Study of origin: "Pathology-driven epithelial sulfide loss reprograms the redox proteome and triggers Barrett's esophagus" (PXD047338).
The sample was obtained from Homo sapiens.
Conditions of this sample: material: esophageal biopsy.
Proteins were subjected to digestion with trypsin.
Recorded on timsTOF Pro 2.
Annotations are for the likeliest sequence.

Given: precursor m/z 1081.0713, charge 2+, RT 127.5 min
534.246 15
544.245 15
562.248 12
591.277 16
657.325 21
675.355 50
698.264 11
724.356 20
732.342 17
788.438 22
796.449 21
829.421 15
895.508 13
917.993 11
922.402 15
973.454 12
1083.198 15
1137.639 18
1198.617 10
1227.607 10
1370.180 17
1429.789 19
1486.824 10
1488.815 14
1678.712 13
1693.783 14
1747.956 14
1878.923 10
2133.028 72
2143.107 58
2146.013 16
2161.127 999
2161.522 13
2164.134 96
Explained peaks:
788.438  y7
1429.789  y14
1486.824  y15 +G
562.248  b5
732.342  b7 +LG
829.421  b8 +P
544.245  b5-18
657.325  b6-18
2161.127  p
Top candidate: TPESFLGPSASSLVNLDSLVK
Probability correct: 90%
Alternatives: none in contention
PTMs: none
Calculated mass: 2160.1314 Da
Cleavages seen: 5 of 20
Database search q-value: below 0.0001
Order not shown by the fragments: T1-F5, S9-V14, N15-K21